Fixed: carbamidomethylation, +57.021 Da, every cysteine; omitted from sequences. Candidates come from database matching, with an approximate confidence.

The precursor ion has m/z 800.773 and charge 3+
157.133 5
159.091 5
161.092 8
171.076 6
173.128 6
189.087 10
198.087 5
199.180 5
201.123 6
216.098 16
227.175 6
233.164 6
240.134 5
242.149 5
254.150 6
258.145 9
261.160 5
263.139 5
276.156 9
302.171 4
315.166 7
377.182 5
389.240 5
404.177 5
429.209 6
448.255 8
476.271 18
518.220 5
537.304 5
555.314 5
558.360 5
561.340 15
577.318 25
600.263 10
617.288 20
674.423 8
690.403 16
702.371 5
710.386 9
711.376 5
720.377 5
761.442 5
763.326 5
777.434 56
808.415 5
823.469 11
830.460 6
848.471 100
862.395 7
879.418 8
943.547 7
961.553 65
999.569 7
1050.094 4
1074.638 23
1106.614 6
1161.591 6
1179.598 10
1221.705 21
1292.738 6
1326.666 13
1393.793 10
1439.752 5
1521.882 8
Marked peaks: {"y2+ +EK": 276.156, "y3+ +I": 389.240, "y4+ +S": 476.271, "y5+ +T": 577.318, "y6+ +L": 690.403, "y7+ +S": 777.434, "y8+ +A": 848.471, "y9+ +I": 961.553, "y10+ +L": 1074.638, "y11+ +F": 1221.705, "y12+ +A": 1292.738, "y13+ +T": 1393.793, "y14+ +K": 1521.882, "y14++": 761.442, "y20++": 1106.614, "b2+ +ST": 189.087, "b4+ +NT": 404.177, "b5+ +N": 518.220, "b6+ +V": 617.288, "b8+ +YV": 879.418, "b11+ +KTA": 1179.598, "b12+ +F": 1326.666, "b13+ +L": 1439.752, "b13++": 720.377, "y2-H2O+": 258.145, "y8-H2O+": 830.460, "y9-H2O+": 943.547, "b2-H2O+": 171.076, "b6-NH3+": 600.263, "b7-NH3+": 763.326, "b8-NH3+": 862.395, "b11-H2O+": 1161.591, "b13-H2O++": 711.376, "a2+": 161.092, "int(SL-CO)": 173.128, "int(TN-H2O)": 198.087, "int(LI-CO)": 199.180, "int(SL)": 201.123, "int(TN)": 216.098, "int(LI)": 227.175, "int(FL-CO)": 233.164, "int(FL)": 261.160, "int(VY)": 263.139, "int(SLT)": 302.171, "int(TNV)": 315.166, "int(NVY)": 377.182, "int(NTNV)": 429.209, "int(KTAF)": 448.255}
First choice: STNTNVYVKTAFLIASLTSIEK (confident, 99%)
Matched intensity: 85% | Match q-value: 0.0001 | From protein: LD28549p (Dmel\CG10973, Q95RI2) | Residues: 196-217 | Organism: Drosophila melanogaster | Precursor neutral mass: 2399.297 Da

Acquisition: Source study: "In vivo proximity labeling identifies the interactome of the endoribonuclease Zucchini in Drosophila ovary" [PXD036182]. Sample source (organism): Drosophila melanogaster. Conditions of this sample: material: ovary; genotype: transgenic Zucchini-TurboID; treatment: bait: Zucchini-TurboID; extract: streptavidin-enriched biotinylated peptides. The protease here was trypsin. The peptide ions were fragmented by HCD; the mass spectrometer was Orbitrap Eclipse.